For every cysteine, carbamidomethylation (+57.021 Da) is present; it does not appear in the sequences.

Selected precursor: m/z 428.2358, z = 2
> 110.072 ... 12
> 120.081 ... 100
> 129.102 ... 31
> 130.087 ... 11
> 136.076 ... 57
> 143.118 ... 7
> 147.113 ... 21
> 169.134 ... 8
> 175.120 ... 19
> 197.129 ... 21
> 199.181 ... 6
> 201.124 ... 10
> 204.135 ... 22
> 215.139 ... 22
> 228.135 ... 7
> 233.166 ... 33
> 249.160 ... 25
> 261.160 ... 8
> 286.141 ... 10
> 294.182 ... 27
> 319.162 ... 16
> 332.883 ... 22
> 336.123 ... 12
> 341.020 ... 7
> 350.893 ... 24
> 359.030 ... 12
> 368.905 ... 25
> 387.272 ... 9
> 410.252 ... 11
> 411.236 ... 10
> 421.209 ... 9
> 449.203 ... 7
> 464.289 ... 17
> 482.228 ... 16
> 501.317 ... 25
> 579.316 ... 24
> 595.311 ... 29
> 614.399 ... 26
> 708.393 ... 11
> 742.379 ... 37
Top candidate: FLLYDGK, tentative; else IYDGLFK, tentative
More than one sequence is compatible with the scan.
Precursor neutral mass: 854.457 Da
Peak identities, taking the likeliest candidate: immonium F at 120.081; immonium Y at 136.076; a2 at 233.166; y1-18 at 129.102; y5 at 595.311; y2 at 204.135; y1 at 147.113; y4 at 482.228; y3 at 319.162; int YDG at 336.123; y1-17 at 130.087; y6 at 708.393; b2 at 261.160; int LYDG at 449.203

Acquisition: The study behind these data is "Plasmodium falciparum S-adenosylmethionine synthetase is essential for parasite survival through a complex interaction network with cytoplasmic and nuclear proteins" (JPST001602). Sample details: organism: Plasmodium falciparum; strain: NF54; extract: streptavidin pull-down of biotinylated proteins; method: nanoLC-MS/MS Orbitrap Exploris 480 DDA positive mode. Protease for the digest: trypsin. Peptide fragmentation: HCD.